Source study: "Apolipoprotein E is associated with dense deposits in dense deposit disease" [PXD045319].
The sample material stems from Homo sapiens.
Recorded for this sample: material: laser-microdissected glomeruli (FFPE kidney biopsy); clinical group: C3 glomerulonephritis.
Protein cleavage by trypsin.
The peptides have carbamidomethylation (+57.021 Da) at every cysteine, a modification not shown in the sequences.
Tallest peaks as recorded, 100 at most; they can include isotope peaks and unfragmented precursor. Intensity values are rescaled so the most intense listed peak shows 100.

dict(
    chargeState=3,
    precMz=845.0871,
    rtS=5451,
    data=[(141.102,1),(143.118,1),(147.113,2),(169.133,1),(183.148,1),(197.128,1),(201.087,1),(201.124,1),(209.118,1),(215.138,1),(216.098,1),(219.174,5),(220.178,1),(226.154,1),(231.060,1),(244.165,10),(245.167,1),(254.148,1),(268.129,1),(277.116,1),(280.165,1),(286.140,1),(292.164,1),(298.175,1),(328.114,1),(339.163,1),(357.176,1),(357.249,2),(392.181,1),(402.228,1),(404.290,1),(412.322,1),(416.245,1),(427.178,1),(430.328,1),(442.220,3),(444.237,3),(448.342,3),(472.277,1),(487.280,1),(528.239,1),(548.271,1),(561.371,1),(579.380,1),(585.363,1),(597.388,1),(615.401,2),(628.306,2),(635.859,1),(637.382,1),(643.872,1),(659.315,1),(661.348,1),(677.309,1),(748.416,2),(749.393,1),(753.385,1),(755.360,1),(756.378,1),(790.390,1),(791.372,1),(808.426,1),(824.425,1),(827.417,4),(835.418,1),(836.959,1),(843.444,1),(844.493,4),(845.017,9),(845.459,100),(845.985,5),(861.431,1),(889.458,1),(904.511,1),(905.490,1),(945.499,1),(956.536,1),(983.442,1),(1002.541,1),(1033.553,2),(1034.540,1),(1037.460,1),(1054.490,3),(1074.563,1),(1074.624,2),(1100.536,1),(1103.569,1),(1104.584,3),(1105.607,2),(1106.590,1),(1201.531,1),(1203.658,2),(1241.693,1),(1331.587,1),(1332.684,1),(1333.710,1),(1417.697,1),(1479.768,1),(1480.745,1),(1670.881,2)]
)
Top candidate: DDPVTNLNNAFEVAEK(fo)YLDIPK
Confidence in the match: 90%
Modifications: formylation on K16
Calculated mass: 2532.2384 Da
Bonds covered: 18 of 21
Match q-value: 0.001
Protein match: Alpha-actinin-4 (ACTN4, O43707)
Protein positions: 218-239
Protein's organism: Homo sapiens
Measured neutral mass: 2532.239 Da
Order taken from the database: N6-L7
Fragment matches: {"147.113": "y1", "244.165": "y2", "357.249": "y3", "472.277": "y4", "585.363": "y5", "748.416": "y6", "904.511": "y7", "1033.553": "y8", "1104.584": "y9", "1203.658": "y10", "1332.684": "y11", "1479.768": "y12", "1103.569": "y19++", "231.060": "b2", "328.114": "b3", "427.178": "b4", "528.239": "b5", "755.360": "b7", "983.442": "b9", "1054.490": "b10", "1201.531": "b11", "226.154": "y2-H2O", "444.237": "y7-NH3++", "824.425": "y14-NH3++", "1037.460": "b10-NH3", "280.165": "internal PVT-H2O", "298.175": "internal PVT", "339.163": "internal AEK(fo)-H2O", "357.176": "internal AEK(fo)", "392.181": "internal YLD", "548.271": "internal K(fo)YLD", "245.167": "y2 isotope"}